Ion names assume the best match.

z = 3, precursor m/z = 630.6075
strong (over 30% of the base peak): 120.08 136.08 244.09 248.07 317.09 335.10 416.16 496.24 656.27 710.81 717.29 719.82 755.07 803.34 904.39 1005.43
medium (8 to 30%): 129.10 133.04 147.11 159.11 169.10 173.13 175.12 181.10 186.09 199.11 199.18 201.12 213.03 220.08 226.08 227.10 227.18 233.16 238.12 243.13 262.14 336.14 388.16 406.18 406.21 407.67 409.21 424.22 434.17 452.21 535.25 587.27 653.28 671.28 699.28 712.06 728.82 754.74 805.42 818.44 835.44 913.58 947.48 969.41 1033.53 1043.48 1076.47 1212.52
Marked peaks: y1+ +K (147.11), y2+ +D (262.14), y3+ +F (409.21), y4+ +S (496.24), y5+ +C(+57.02) (656.27), y6+ +F (803.34), y7+ +T (904.39), y8+ +T (1005.43), y9+ +A (1076.47), y10++ +P (587.27), y13++ +PT(+27.99)G (728.82), b2+ +SC(+57.02) (248.07), b3+ +S (335.10), b4+ +V (434.17), b7+ +PT(+27.99)G (717.29), y1-H2O+ (129.10), y13-H2O++ (719.82), b3-H2O+ (317.09), b4-H2O+ (416.16), b7-H2O+ (699.28), a2+ (220.08), PA internal (169.10), PT(+27.99)-CO internal (199.11), PT(+27.99) internal (227.10), PT(+27.99)GPA internal (452.21), F immonium (120.08), C(cam) immonium (133.04)
Candidate: SC(+57.02)SVPT(+27.99)GPATTFC(+57.02)SFDK
Estimated confidence: highly likely
Elemental formula: C80H120N20O29S2; Precursor error: +1.9 ppm; Matched intensity: 63%; Cleavages seen: 13 of 16; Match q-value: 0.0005; Species: Homo sapiens; Precursor neutral mass: 1888.801 Da

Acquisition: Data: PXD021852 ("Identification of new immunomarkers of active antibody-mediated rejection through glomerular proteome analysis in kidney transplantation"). Sample source (organism): Homo sapiens. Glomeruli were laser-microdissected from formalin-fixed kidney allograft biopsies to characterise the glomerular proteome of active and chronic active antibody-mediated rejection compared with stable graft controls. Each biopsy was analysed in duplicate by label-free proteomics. Sample details: material: laser-microdissected glomeruli from FFPE kidney allograft biopsy. Enzymatic digestion was performed using trypsin. Data acquired on Orbitrap Fusion Lumos.